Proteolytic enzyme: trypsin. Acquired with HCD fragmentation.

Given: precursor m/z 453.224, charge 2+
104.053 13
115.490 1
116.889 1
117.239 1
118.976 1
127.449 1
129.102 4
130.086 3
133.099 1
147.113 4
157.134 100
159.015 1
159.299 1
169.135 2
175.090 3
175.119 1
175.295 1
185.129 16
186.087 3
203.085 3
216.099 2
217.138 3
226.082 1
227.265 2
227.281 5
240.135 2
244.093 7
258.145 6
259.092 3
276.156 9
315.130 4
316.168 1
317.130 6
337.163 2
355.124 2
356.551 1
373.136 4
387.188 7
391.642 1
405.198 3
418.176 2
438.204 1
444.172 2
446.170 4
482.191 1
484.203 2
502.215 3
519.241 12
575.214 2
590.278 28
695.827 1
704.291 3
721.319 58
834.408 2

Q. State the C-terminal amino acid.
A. Lysine, written K.

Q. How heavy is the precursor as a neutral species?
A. M = (m/z − 1.00728) × 2 = 904.433 Da.

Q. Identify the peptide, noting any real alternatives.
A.
1. AIMANEEK, almost certain, 99%

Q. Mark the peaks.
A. 147.113 = y(1) | 276.156 = y(2) | 405.198 = y(3) | 519.241 = y(4) | 590.278 = y(5) | 721.319 = y(6) | 834.408 = y(7) | 185.129 = b(2) | 316.168 = b(3) | 129.102 = y(1)-H2O | 130.086 = y(1)-NH3 | 258.145 = y(2)-H2O | 387.188 = y(3)-H2O | 502.215 = y(4)-NH3 | 704.291 = y(6)-NH3 | 157.134 = a(2) | 175.090 = int(MA-CO) | 186.087 = int(AN) | 203.085 = int(MA) | 216.099 = int(NE-CO) | 226.082 = int(NE-H2O) | 244.093 = int(NE) | 259.092 = int(EE) | 315.130 = int(ANE) | 317.130 = int(MAN) | 355.124 = int(NEE-H2O) | 373.136 = int(NEE) | 444.172 = int(ANEE) | 446.170 = int(MANE) | 104.053 = immonium M

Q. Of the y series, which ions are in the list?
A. y1, y2, y3, y4, y5, y6 and y7.